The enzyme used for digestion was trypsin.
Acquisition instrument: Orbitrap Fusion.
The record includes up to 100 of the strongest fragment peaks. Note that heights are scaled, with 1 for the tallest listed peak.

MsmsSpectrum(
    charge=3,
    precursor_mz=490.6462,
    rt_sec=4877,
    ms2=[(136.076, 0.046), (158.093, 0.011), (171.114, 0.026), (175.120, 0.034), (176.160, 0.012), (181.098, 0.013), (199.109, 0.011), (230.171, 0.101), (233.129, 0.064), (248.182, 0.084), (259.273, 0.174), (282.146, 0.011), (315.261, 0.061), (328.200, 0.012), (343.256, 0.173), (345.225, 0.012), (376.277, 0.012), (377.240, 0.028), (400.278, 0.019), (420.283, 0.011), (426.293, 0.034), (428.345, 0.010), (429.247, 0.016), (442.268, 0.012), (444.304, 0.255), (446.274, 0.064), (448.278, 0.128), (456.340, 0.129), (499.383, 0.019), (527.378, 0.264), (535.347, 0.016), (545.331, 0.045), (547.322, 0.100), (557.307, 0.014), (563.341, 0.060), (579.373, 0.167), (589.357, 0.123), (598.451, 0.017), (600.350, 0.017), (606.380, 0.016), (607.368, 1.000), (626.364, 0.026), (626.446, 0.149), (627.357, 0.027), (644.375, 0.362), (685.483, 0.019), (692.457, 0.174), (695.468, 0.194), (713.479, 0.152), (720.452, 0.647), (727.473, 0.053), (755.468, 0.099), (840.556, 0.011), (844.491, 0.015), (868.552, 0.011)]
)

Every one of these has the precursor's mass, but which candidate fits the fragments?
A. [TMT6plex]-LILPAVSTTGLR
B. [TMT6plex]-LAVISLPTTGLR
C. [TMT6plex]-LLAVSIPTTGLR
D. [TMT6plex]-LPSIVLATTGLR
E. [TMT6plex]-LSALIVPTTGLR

C
b and y ions matched in the spectrum: 6 for A, 9 for B, 11 for C, 5 for D and 6 for E.

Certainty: 99%
Assignments:
ion	m/z
y1	175.120
y3	345.225
y4	446.274
y5	547.322
y6	644.375
y8	844.491
b1	343.256
b2	456.340
b3	527.378
b4	626.446
b5	713.479
y1-NH3	158.093
y3-NH3	328.200
y4-NH3	429.247
y6-H2O	626.364
b5-H2O	695.468
a1	315.261
a2	428.345
a3	499.383
a4	598.451
a5	685.483
intact tag	230.171